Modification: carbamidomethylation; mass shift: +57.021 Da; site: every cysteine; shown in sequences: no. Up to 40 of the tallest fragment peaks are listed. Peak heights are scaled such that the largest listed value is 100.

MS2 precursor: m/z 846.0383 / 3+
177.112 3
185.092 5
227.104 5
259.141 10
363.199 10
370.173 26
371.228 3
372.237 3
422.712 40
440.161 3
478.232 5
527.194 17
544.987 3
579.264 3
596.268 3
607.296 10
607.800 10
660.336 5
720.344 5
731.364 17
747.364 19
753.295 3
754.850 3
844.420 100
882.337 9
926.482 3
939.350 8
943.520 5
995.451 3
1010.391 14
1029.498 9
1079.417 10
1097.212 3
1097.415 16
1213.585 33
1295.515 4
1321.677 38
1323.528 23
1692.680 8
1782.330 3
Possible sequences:
1. [+42.0106]-MEHSPEEGASPEPSGQPPATDSTR | firm
Modified residues: acetylation on the N-terminus; Calculated monoisotopic mass: 2535.0820 Da; Error: +4.4 ppm; Neutral mass: 2535.093 Da; Stretches of unproven order: M1-H3, P5-E6, P11-E12, P13-S14, G15-Q16, P18-T20, S22-R24
Matched peaks: 185.092 -> internal SP | 227.104 -> internal PE | 259.141 -> y2-NH3 | 363.199 -> y3 | 370.173 -> internal PSGQ | 422.712 -> y8++ | 440.161 -> b3 | 478.232 -> y4 | 527.194 -> b4 | 596.268 -> internal PEPSGQ | 607.296 -> y12++ | 607.800 -> y12++ iso1 | 720.344 -> y14++ | 747.364 -> y7 | 753.295 -> b6 | 754.850 -> y15-H2O++ | 844.420 -> y8 | 882.337 -> b7 | 939.350 -> b8 | 1010.391 -> b9 | 1029.498 -> y10 | 1079.417 -> b10-H2O | 1097.415 -> b10 | 1213.585 -> y12 | 1323.528 -> b12 | 1692.680 -> b16

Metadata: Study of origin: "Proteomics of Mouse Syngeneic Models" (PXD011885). The sample analysed here came from Mus musculus. The sample: strain: F9; tumor type: teratocarcinoma; extract: membrane-enriched fraction. The digesting enzyme was trypsin. Peptides were fragmented with HCD and the spectra were recorded on Q Exactive.